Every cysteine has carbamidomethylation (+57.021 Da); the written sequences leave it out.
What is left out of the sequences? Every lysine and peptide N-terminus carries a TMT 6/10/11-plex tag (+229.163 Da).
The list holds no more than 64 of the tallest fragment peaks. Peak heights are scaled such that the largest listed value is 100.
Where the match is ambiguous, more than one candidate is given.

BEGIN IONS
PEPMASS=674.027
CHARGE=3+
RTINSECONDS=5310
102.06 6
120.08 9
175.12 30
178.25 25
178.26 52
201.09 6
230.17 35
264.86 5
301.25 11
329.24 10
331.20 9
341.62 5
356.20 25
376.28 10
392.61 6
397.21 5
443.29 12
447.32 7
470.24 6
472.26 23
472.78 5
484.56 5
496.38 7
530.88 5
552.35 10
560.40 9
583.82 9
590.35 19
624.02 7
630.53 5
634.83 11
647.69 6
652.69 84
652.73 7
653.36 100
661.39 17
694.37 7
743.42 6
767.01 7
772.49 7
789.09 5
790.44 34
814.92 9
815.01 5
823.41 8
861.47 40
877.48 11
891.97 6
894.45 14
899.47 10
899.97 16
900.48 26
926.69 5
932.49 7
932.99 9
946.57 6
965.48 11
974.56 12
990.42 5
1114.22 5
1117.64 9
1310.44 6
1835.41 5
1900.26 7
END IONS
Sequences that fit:
1. VNFAEALAAEM(ox)RPAER (0.99)
Modified residues: oxidation on M11 | Elemental formula: C84[13C]4H143N24[15N]O27S | Cleavages seen: 9 of 15 | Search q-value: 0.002 | Taxon: Desulfitobacterium hafniense | Observed mass: 2019.059 Da | Order not shown by the fragments: A8-R12, P13-E15
What each peak is:
m/z 102.06: immonium E
m/z 120.08: immonium F
m/z 175.12: y1+
m/z 230.17: cleaved tag
m/z 301.25: a1+
m/z 329.24: b1+
m/z 443.29: b2+
m/z 472.26: y4+
m/z 590.35: b3+
m/z 652.69: parent-CH4SO+++
m/z 661.39: b4+
m/z 790.44: b5+
m/z 814.92: b13-NH3++
m/z 861.47: b6+
m/z 946.57: a7+
m/z 974.56: b7+

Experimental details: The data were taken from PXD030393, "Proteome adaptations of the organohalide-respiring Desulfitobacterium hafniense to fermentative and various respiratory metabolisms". Derived from Desulfitobacterium hafniense DCB-2. Sample details: strain: DCB-2; material: cells; extract: OFF-Gel peptide fraction; fraction: 03. Cleavage enzyme: trypsin. Mass spectrometer: Orbitrap Fusion Lumos. Fragmentation method: HCD.